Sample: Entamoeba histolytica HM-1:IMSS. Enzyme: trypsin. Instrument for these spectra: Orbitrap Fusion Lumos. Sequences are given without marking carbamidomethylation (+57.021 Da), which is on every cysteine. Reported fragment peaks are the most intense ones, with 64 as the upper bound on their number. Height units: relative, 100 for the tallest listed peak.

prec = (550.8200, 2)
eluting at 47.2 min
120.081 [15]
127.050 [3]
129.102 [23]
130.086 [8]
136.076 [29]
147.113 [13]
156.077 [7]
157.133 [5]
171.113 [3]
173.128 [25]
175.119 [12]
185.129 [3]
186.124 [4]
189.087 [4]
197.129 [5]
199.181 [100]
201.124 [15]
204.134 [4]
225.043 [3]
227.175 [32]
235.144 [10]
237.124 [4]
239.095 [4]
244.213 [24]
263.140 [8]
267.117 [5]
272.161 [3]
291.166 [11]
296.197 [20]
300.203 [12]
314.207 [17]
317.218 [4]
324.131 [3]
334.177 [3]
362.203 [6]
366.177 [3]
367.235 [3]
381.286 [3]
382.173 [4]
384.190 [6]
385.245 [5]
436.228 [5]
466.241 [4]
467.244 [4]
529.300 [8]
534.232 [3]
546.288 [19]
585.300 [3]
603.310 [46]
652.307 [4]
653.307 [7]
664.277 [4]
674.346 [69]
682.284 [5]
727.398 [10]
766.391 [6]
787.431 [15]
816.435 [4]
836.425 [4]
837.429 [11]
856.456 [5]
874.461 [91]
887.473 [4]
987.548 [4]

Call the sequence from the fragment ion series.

Precursor (2+) at m/z 550.8200: neutral mass 1099.625 Da.

y series, read from the C-terminus, starting from water plus a proton (19.018):
y1 147.113: +128.095 = K
y2 204.134: +57.021 = G
y3 291.166: +87.032 = S
y4 362.203: +71.037 = A
y6 546.288: +184.085 = a mass that would fit P + S
y7 603.310: +57.022 = G
y8 674.346: +71.036 = A
y9 787.431: +113.085 = L/I
y10 874.461: +87.030 = S
y11 987.548: +113.087 = L/I
Gap from the last y ion to MH+: 113.08 = L/I

The b series goes from the N-terminus, and its starting value is a proton (1.007):
b2 227.175: +226.168 = tentatively L/I + L/I
b3 314.207: +87.032 = S

From these steps alone: LLSLAG[gap 184.085]ASGK. Leu and Ile weigh the same, so both are written L.

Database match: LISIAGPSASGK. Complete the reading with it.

184.085 Da is PS, whose residues add up to 184.085.
Total: 1099.624 Da calculated, 1099.625 Da from the precursor.

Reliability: 0.99
Peaks accounted for:
| m/z | ion |
|---|---|
| 199.181 | a2 |
| 874.461 | y10 |
| 674.346 | y8 |
| 603.310 | y7 |
| 227.175 | b2 |
| 173.128 | IS-CO internal |
| 129.102 | y1-H2O |
| 296.197 | b3-H2O |
| 546.288 | y6 |
| 314.207 | b3 |
| 787.431 | y9 |
| 201.124 | IS internal |
| 147.113 | y1 |
| 291.166 | y3 |
| 130.086 | y1-NH3 |
| 362.203 | y4 |
| 856.456 | y10-H2O |
| 157.133 | IA-CO internal |
| 385.245 | ISIA internal |
| 186.124 | y2-H2O |
| 987.548 | y11 |
| 204.134 | y2 |
| 272.161 | SIA internal |
| 585.300 | y7-H2O |
| 185.129 | IA internal |